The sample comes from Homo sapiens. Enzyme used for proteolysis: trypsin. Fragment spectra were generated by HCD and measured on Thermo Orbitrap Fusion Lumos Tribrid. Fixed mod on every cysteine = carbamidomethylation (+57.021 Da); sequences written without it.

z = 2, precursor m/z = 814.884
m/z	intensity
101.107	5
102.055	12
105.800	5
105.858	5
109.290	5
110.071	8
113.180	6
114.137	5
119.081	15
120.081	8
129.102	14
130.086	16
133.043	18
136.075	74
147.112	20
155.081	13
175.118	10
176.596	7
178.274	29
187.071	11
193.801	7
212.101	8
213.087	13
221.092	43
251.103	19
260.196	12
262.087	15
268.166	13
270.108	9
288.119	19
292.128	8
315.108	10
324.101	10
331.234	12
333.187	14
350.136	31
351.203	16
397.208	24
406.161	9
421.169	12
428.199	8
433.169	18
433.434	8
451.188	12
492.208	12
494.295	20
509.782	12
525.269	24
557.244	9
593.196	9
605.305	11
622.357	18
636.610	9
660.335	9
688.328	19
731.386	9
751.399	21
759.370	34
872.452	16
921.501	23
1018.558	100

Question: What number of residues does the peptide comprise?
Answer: Its length is 14 residues.

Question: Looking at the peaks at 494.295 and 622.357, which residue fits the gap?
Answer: Subtraction gives 128.062, which matches the residue mass of glutamine (Q) (128.059).

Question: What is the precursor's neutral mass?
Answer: Evaluating 2 × (m/z − 1.00728) gives 1627.753 Da.

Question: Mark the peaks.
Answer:
147.112,y1 +K
260.196,y2 +I
331.234,y3 +A
494.295,y4 +Y
622.357,y5 +Q
751.399,y6 +E
921.501,y8 +GL
1018.558,y9 +P
509.782,y9^2
221.092,b2 +YG
350.136,b3 +E
451.188,b4 +T
129.102,y1-H2O
130.086,y1-NH3
433.169,b4-H2O
593.196,b5-H2O
155.081,internal PG
187.071,internal GE
262.087,internal TC
268.166,internal PGL
270.108,internal GET-H2O
288.119,internal GET
292.128,internal QY
397.208,internal PGLE
421.169,internal EQY
428.199,internal CPGL
492.208,internal EQYA
525.269,internal PGLEQ
688.328,internal PGLEQY
101.107,imm K
102.055,imm E
133.043,imm C(cam)
136.075,imm Y

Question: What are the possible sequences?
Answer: YGETCPGLEQYAIK
Certainty: 0.99
Runners-up: n/a

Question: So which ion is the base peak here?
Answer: Ion: y9. m/z: 1018.558. Corresponds to the last 9 residues (PGLEQYAIK), charge 1+.